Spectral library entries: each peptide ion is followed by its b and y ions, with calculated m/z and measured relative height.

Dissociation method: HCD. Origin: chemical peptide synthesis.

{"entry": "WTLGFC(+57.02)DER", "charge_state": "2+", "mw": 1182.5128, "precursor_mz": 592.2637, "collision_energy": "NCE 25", "mz": [175.119, 288.134, 304.162, 363.647, 392.158, 401.218, 419.188, 448.700, 458.240, 499.224, 579.219, 605.308, 726.288, 783.309, 880.366, 896.393, 997.441], "I": [5, 39, 21, 3, 2, 2, 7, 19, 3, 2, 26, 3, 16, 77, 4, 100, 29], "ion": ["y1", "b2", "y2", "y5(2+)", "y6(2+)", "b3", "y3", "y7(2+)", "b4", "y8(2+)", "y4", "b5", "y5", "y6", "b7", "y7", "y8"]}

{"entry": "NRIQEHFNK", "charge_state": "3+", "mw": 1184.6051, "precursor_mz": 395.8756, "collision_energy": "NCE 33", "mz": [136.079, 147.113, 256.651, 261.156, 271.151, 273.145, 337.666, 384.235, 389.701, 408.224, 463.236, 512.294, 520.257, 536.288, 545.283, 641.337, 674.326, 778.395], "I": [2, 22, 3, 21, 59, 14, 4, 35, 65, 34, 11, 39, 14, 2, 14, 100, 7, 34], "ion": ["b2(2+)", "y1", "b4(2+)", "y2", "b2", "y4(2+)", "y5(2+)", "b3", "b6(2+)", "y3", "b7(2+)", "b4", "b8(2+)", "y8(2+)", "y4", "b5", "y5", "b6"]}

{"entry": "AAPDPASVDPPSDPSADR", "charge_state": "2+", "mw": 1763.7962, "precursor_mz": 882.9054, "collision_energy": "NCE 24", "mz": [143.081, 175.119, 240.134, 290.146, 355.161, 452.214, 471.220, 523.251, 545.268, 610.283, 660.295, 705.828, 709.352, 747.327, 763.342, 811.868, 824.378, 844.380, 847.387, 921.431, 941.432, 1056.459, 1155.528, 1220.543, 1242.560, 1313.597, 1410.650, 1525.677], "I": [1, 3, 2, 1, 3, 3, 4, 5, 27, 5, 1, 43, 14, 1, 1, 97, 26, 5, 6, 1, 100, 26, 7, 4, 8, 2, 10, 2], "ion": ["b2", "y1", "b3", "y2", "b4", "b5", "y9(2+)", "b6", "y5", "b7", "y6", "y14(2+)", "b8", "y7", "y15(2+)", "y16(2+)", "b9", "y8", "y17(2+)", "b10", "y9", "y10", "y11", "b13", "y12", "y13", "y14", "y15"]}

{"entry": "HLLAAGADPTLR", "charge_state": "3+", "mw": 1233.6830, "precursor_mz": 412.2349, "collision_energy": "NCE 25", "mz": [175.119, 243.655, 251.150, 301.169, 364.234, 389.251, 435.271, 486.303, 506.309, 563.330, 601.330, 634.367, 729.389, 749.394], "I": [9, 66, 16, 7, 6, 17, 27, 100, 19, 50, 19, 14, 5, 9], "ion": ["y1", "y4(2+)", "b2", "y5(2+)", "b3", "y3", "b4", "y4", "b5", "b6", "y5", "b7", "y7", "b8"]}